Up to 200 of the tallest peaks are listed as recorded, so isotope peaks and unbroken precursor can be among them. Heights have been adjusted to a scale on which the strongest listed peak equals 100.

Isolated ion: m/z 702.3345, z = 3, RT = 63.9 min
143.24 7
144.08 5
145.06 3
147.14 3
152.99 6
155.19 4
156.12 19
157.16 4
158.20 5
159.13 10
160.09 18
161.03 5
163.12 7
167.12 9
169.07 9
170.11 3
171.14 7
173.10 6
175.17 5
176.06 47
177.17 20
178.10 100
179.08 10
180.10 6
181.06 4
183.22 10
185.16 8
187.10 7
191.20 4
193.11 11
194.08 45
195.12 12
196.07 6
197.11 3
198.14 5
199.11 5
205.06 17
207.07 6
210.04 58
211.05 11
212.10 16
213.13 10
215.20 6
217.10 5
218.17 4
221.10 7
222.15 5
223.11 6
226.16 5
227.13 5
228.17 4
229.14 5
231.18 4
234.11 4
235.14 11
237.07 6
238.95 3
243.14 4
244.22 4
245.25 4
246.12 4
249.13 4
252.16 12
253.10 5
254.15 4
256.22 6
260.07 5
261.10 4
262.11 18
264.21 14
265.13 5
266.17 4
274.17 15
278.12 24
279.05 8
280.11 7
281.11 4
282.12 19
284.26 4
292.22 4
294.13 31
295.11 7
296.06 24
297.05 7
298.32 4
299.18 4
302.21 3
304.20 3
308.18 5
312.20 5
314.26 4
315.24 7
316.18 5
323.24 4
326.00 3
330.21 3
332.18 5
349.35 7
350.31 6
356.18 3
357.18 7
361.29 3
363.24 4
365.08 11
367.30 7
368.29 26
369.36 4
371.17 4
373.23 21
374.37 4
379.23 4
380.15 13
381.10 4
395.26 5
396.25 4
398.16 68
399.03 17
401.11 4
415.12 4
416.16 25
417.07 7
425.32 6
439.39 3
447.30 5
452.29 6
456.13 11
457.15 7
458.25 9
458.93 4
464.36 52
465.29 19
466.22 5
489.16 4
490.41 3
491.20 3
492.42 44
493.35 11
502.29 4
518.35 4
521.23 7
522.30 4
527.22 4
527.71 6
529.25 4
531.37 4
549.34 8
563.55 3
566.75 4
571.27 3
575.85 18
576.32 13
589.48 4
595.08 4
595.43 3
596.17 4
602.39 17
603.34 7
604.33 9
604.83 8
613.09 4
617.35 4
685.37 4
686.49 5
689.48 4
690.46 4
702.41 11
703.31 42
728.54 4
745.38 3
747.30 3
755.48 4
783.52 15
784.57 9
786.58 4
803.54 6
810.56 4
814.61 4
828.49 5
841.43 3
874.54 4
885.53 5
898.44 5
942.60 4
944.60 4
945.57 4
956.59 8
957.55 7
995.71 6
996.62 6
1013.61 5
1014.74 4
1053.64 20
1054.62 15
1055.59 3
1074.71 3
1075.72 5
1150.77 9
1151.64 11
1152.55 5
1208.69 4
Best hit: (+57.02)-FC(+57.02)VPPSPIPPAGPEPHPDH
Confidence: 0.40
Ion assignments: y(1) = 156.12, b(1) = 205.06, b(2) = 365.08, y(3) = 368.29, y(3) 13C = 369.36, b(3) = 464.36, b(3) 13C = 465.29, y(5) = 602.39, y(5) 13C = 603.34, b(6) = 745.38, y(7) = 828.49, y(8) = 885.53, y(9) = 956.59, y(10) = 1053.64, y(10) 13C = 1054.62, y(11) = 1150.77

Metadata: Enzyme: trypsin. MS2 fragmentation method: HCD. Fragment tolerance: 0.5 m/z.